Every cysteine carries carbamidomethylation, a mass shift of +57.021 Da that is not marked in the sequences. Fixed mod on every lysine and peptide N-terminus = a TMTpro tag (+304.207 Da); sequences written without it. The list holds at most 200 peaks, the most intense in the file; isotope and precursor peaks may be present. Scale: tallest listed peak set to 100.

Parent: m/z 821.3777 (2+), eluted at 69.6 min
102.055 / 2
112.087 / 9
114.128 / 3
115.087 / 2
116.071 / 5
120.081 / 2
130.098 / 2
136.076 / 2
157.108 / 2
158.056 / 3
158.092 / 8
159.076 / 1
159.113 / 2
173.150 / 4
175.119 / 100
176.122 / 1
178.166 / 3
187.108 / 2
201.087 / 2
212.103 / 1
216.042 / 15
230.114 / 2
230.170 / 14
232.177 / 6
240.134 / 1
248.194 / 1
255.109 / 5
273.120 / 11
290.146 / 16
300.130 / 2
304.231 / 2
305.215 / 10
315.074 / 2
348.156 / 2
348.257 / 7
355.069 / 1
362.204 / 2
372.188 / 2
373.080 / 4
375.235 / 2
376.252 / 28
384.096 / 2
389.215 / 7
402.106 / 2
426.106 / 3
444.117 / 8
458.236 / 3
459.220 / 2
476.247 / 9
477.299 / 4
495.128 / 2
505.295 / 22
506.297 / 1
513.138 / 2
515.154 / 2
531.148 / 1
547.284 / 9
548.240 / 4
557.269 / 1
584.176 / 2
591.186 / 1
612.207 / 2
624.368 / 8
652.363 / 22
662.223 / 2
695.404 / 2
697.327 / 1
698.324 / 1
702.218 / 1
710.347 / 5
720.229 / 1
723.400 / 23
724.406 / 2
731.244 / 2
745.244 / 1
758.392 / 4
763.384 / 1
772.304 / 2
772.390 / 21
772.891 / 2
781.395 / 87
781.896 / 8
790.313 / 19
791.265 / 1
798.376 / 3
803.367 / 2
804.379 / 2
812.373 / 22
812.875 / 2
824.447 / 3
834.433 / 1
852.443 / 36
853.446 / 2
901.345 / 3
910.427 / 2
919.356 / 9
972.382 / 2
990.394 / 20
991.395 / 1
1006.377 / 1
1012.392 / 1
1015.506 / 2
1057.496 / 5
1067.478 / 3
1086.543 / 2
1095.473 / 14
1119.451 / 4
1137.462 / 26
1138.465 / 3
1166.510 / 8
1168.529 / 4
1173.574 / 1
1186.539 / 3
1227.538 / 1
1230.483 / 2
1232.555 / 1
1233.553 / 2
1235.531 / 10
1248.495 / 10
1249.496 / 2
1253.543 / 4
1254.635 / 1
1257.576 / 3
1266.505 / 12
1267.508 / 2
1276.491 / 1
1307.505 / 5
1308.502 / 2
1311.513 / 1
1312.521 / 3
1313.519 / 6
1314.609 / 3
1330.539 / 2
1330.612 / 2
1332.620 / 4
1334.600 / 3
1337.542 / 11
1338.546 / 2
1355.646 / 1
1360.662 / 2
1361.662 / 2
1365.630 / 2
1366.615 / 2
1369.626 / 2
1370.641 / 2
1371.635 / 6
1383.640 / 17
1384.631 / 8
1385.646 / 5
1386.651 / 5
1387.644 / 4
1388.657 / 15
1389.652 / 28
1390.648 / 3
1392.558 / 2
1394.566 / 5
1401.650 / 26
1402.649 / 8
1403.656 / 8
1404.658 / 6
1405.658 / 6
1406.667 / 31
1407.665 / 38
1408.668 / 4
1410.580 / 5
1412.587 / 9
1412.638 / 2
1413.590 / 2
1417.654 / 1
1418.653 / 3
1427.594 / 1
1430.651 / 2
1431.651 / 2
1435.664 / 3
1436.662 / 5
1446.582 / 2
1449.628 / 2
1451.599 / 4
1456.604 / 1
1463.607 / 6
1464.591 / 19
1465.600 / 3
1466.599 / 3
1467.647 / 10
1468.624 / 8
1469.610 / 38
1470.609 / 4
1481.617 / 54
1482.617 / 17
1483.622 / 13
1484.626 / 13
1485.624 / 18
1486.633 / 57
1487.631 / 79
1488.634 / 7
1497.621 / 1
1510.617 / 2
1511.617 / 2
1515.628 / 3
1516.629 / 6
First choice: AEFAEY(ph)ASVDR, 99%
Modified residues: phosphorylation on Y6; Elemental formula: C63[13C]7H106N15[15N]2O26P; Calculated monoisotopic mass: 1640.7408 Da; Error: +0.0 ppm; Explained intensity: 41%; Bond coverage: 10 of 10; Source protein: Phosphoprotein associated with glycosphingolipid-enriched microdomains 1 (PAG1, Q9NWQ8); Order not fixed by the main ion series: none
Labelled peaks: E immonium = 102.055 | R-NH3 immonium = 112.087 | F immonium = 120.081 | Y immonium = 136.076 | y1-H2O+ = 157.108 | y1-NH3+ = 158.092 | AS internal = 159.076 | SV-CO internal = 159.113 | y1+ = 175.119 | y1+ M+1 = 176.122 | SV internal = 187.108 | AE internal = 201.087 | Y(ph) immonium = 216.042 | y2-NH3+ = 273.120 | y2+ = 290.146 | tag ion = 305.215 | Y(ph)A internal = 315.074 | EFA internal = 348.156 | a1+ = 348.257 | EY(ph)-H2O internal = 355.069 | y3-NH3+ = 372.188 | EY(ph) internal = 373.080 | b1+ = 376.252 | Y(ph)AS-H2O internal = 384.096 | y3+ = 389.215 | Y(ph)AS internal = 402.106 | AEY(ph)-H2O internal = 426.106 | AEY(ph) internal = 444.117 | y4-H2O+ = 458.236 | y4-NH3+ = 459.220 | y4+ = 476.247 | a2+ = 477.299 | b2+ = 505.295 | b2+ M+1 = 506.297 | AEY(ph)A internal = 515.154 | EY(ph)AS internal = 531.148 | y5+ = 547.284 | FAEY(ph) internal = 591.186 | a3+ = 624.368 | b3+ = 652.363 | a4+ = 695.404 | b4+ = 723.400 | b4+ M+1 = 724.406 | y6-H2O+ = 772.304 | prec-H3PO4++ = 772.390 | prec-H3PO4++ M+1 = 772.891 | y6+ = 790.313 | prec-H2O++ = 812.373 | prec-H2O++ M+1 = 812.875 | a5+ = 824.447 | b5-H2O+ = 834.433 | b5+ = 852.443 | b5+ M+1 = 853.446 | y7-H2O+ = 901.345 | y7+ = 919.356 | y8-H2O+ = 972.382 | y8+ = 990.394 | y8+ M+1 = 991.395 | a6+ = 1067.478 | b6+ = 1095.473 | y9-H2O+ = 1119.451 | y9+ = 1137.462 | y9+ M+1 = 1138.465 | b7+ = 1166.510 | b8-H2O+ = 1235.531 | y10-H2O+ = 1248.495 | y10-H2O+ M+1 = 1249.496 | b8+ = 1253.543 | y10+ = 1266.505 | y10+ M+1 = 1267.508 | b9-H2O+ = 1334.600 | b10-H2O+ = 1449.628 | b10+ = 1467.647

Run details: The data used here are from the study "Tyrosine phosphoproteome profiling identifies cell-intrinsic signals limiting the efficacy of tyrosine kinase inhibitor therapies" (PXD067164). Material from Homo sapiens was analysed. The sample: material: cultured cancer cells; medium: RPMI-1640 with 10% FBS; extract: phosphotyrosine peptide immunoprecipitation then Fe-NTA enrichment. Digested with trypsin. Instrument and fragmentation method: Orbitrap Exploris 480, HCD.